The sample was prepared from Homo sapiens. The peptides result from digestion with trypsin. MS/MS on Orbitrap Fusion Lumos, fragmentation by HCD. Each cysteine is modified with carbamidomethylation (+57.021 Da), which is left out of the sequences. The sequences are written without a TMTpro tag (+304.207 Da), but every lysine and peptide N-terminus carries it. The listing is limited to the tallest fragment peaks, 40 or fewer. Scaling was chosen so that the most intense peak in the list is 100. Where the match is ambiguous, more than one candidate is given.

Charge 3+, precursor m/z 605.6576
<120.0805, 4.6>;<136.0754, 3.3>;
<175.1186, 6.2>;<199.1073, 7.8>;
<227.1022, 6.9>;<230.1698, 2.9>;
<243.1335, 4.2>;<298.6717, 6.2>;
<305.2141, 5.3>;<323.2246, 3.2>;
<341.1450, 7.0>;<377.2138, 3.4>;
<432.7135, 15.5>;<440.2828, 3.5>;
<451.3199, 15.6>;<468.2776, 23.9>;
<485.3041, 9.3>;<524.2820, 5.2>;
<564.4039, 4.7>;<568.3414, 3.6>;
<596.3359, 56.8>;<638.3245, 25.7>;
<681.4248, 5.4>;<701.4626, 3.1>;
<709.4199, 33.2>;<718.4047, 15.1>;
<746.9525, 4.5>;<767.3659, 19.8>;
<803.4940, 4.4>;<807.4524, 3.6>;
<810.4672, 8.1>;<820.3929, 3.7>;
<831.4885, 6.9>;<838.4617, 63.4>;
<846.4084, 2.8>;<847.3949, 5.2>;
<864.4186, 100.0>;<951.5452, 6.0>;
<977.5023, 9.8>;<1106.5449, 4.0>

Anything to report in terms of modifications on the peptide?
Nope.

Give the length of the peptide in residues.
Residue count: 12.

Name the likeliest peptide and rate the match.
YQLEIPENFTTR
Match confidence: 0.99

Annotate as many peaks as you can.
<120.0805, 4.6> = immonium F;<136.0754, 3.3> = immonium Y;
<175.1186, 6.2> = y1+;<199.1073, 7.8> = int(PE-CO);
<227.1022, 6.9> = int(PE);<230.1698, 2.9> = ?;
<243.1335, 4.2> = int(LE);<298.6717, 6.2> = ?;
<305.2141, 5.3> = intact tag;<323.2246, 3.2> = ?;
<341.1450, 7.0> = int(PEN);<377.2138, 3.4> = y3+;
<432.7135, 15.5> = y7++;<440.2828, 3.5> = a1+;
<451.3199, 15.6> = ?;<468.2776, 23.9> = b1+;
<485.3041, 9.3> = ?;<524.2820, 5.2> = y4+;
<564.4039, 4.7> = ?;<568.3414, 3.6> = a2+;
<596.3359, 56.8> = b2+;<638.3245, 25.7> = y5+;
<681.4248, 5.4> = a3+;<701.4626, 3.1> = ?;
<709.4199, 33.2> = b3+;<718.4047, 15.1> = ?;
<746.9525, 4.5> = ?;<767.3659, 19.8> = y6+;
<803.4940, 4.4> = ?;<807.4524, 3.6> = ?;
<810.4672, 8.1> = a4+;<820.3929, 3.7> = ?;
<831.4885, 6.9> = ?;<838.4617, 63.4> = b4+;
<846.4084, 2.8> = y7-H2O+;<847.3949, 5.2> = y7-NH3+;
<864.4186, 100.0> = y7+;<951.5452, 6.0> = b5+;
<977.5023, 9.8> = y8+;<1106.5449, 4.0> = y9+

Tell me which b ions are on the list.
b1, b2, b3, b4 and b5.

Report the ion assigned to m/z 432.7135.
The peak at m/z 432.7135 belongs to y7++, i.e. the last 7 residues (PENFTTR), charge 2+.

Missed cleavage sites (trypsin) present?
None were missed.

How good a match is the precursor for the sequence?
The deviation from the calculated m/z of 605.6584 is -1.4 ppm.